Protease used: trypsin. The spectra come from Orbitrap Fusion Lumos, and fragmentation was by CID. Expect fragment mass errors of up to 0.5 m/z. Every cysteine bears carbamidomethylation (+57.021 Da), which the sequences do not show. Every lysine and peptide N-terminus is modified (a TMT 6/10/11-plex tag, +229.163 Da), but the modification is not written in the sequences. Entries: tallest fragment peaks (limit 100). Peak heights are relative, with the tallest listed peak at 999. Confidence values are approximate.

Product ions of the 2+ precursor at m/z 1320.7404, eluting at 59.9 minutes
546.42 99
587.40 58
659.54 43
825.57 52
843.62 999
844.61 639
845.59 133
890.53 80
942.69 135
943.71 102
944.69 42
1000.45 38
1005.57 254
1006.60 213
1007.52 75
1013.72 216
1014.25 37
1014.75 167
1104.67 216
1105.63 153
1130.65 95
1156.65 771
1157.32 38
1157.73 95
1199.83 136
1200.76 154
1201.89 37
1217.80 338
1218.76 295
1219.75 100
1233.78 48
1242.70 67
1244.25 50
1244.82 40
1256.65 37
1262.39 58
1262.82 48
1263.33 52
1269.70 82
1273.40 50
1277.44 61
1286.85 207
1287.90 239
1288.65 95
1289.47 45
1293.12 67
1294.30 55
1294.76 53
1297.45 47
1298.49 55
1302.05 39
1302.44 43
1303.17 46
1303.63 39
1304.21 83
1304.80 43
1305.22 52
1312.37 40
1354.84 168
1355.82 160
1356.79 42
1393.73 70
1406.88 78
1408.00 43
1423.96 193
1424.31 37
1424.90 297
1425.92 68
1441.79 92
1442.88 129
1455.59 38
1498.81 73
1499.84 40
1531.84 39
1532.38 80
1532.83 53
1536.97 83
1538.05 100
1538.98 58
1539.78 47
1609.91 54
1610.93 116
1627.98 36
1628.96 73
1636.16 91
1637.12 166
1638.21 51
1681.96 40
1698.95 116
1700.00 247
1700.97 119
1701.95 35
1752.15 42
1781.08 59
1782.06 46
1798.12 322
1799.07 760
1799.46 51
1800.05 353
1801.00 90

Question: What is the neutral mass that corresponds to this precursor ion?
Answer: 2639.466 Da, the result of (m/z minus 1.00728) times 2.

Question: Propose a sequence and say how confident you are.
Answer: MLISSEDVLHSWAVPSLGLK, secure

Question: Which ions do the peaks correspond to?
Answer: 546.42 is y3; 659.54 is y4; 843.62 is y6; 942.69 is y7; 1013.72 is y8; 1199.83 is y9; 1286.85 is y10; 1423.96 is y11; 1536.97 is y12; 1636.16 is y13; 587.40 is b3; 890.53 is b6; 1005.57 is b7; 1104.67 is b8; 1217.80 is b9; 1354.84 is b10; 1441.79 is b11; 1627.98 is b12; 1698.95 is b13; 1798.12 is b14; 825.57 is y6-H2O; 1406.88 is y11-NH3; 1200.76 is b9-NH3; 1609.91 is b12-H2O; 844.61 is y6 13C; 943.71 is y7 13C; 1105.63 is b8 13C; 1201.89 is b9-NH3 13C; 1218.76 is b9 13C; 1355.82 is b10 13C; 1408.00 is y11-NH3 13C; 1538.05 is y12 13C